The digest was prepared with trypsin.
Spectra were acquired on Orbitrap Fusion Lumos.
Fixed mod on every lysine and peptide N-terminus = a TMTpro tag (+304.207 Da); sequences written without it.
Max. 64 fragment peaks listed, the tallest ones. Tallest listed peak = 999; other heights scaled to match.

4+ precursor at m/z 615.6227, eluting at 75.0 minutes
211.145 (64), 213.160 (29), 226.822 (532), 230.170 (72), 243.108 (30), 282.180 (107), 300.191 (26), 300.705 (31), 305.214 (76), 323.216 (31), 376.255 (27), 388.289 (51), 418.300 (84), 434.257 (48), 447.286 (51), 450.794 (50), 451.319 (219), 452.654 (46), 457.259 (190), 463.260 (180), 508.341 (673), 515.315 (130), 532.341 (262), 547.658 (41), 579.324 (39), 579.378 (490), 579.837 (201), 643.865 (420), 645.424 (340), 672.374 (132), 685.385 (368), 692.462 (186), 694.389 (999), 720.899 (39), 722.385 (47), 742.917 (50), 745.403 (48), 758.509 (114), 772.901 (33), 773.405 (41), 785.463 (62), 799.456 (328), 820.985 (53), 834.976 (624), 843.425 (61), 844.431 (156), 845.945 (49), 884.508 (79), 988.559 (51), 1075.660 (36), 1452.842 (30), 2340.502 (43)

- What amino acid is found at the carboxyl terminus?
  Lysine (K)

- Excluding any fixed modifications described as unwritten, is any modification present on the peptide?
  Affirmative: deamidation on Q3.

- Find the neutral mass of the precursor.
  2458.462 Da = 4 × (m/z − 1.00728).

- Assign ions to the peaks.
    451.32 y1 +K
  508.34 y2 +G
  579.38 y3 +A
  692.46 y4 +I
  450.79 b2^2 +YK
  515.32 b3^2 +Q[Deamidated]
  579.84 b4^2 +E
  643.87 b5^2 +Q
  694.39 b6^2 +T
  742.92 b7^2 +P
  799.46 b8^2 +L
  834.98 b9^2 +A
  884.51 b10^2 +V
  685.39 b6-H2O^2
  211.15 internal PL
  213.16 internal VI
  282.18 internal PLA
  305.21 intact tag

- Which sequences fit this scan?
  YKQ[Deamidated]EQTPLAVIAGK
Match confidence: 0.99
Competing matches: -